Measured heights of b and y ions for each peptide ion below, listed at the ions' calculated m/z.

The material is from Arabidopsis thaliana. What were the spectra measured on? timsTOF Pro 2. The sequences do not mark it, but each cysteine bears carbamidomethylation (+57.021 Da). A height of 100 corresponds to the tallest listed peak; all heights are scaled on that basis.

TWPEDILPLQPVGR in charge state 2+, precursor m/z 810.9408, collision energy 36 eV
288.134, 100 (b2)
1107.652, 61 (y10)
742.341, 58 (b6)
428.262, 48 (y4)
1333.747, 40 (y12)
879.541, 29 (y8)
766.457, 27 (y7)

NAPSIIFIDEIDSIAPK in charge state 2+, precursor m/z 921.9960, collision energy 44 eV
315.203, 100 (y3)
515.319, 85 (y5)
370.172, 74 (b4)
1360.736, 44 (y12)
987.499, 43 (y9)
630.346, 40 (y6)
596.340, 35 (b6)
1247.652, 33 (y11)
743.409, 32 (b7)
1100.583, 28 (y10)
1473.820, 26 (y13)
743.430, 20 (y7)

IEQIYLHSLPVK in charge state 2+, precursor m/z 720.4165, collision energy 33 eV
793.493, 100 (y7)
984.515, 89 (b8)
680.409, 84 (y6)
956.556, 78 (y8)
371.193, 74 (b3)
1069.641, 60 (y9)
484.277, 58 (b4)
647.340, 47 (b5)
897.483, 19 (b7)
543.350, 16 (y5)

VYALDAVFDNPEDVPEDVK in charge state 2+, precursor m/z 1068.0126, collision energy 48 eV
801.399, 100 (y7)
334.176, 85 (b3)
562.287, 84 (b5)
263.139, 77 (b2)
447.260, 75 (b4)
633.324, 75 (b6)
732.393, 67 (b7)
686.372, 63 (y6)
1141.537, 63 (y10)
1548.722, 59 (b14)
246.181, 47 (y2)
1403.633, 44 (y12)
587.304, 43 (y5)
1108.531, 37 (b10)
1027.494, 27 (y9)

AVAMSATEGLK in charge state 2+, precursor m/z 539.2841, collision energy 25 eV
705.378, 100 (y7)
907.455, 88 (y9)
242.150, 51 (b3)
761.350, 47 (b8)
618.346, 37 (y6)
836.418, 27 (y8)
446.261, 20 (y4)
547.309, 11 (y5)

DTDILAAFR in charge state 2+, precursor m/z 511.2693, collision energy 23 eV
577.346, 100 (y5)
805.457, 92 (y7)
332.109, 85 (b3)
393.224, 42 (y3)
558.277, 35 (b5)
464.262, 23 (y4)
445.193, 16 (b4)
690.430, 15 (y6)

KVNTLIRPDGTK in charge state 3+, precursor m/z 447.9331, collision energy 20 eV
259.134, 100 (y5²⁺)
557.814, 95 (y10²⁺)
607.349, 90 (y11²⁺)
305.182, 75 (y3)
786.447, 70 (y7)
443.261, 68 (b4)
598.343, 60 (b11²⁺)
1094.632, 56 (b10)
899.531, 52 (y8)
673.363, 48 (y6)

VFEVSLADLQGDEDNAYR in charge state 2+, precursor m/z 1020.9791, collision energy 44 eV
475.255, 100 (b4)
882.359, 98 (y7)
523.262, 97 (y4)
562.287, 93 (b5)
1180.523, 88 (y10)
974.519, 79 (b9)
939.380, 77 (y8)
1295.550, 74 (y11)
1067.439, 69 (y9)
746.408, 66 (b7)
861.435, 64 (b8)
376.187, 46 (b3)
1566.703, 45 (y14)
767.332, 44 (y6)
1366.587, 39 (y12)
1159.599, 36 (b11)
638.289, 28 (y5)

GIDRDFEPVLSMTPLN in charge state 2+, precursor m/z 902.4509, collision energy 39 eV
343.198, 100 (y3)
874.470, 66 (y8)
246.145, 59 (y2)
1461.704, 50 (b13)
1360.657, 42 (b12)
1029.500, 39 (b9)
444.245, 35 (y4)
775.402, 30 (y7)
833.379, 30 (b7)
1142.584, 28 (b10)
575.286, 27 (y5)
704.336, 23 (b6)
1229.616, 20 (b11)
971.523, 16 (y9)
662.318, 15 (y6)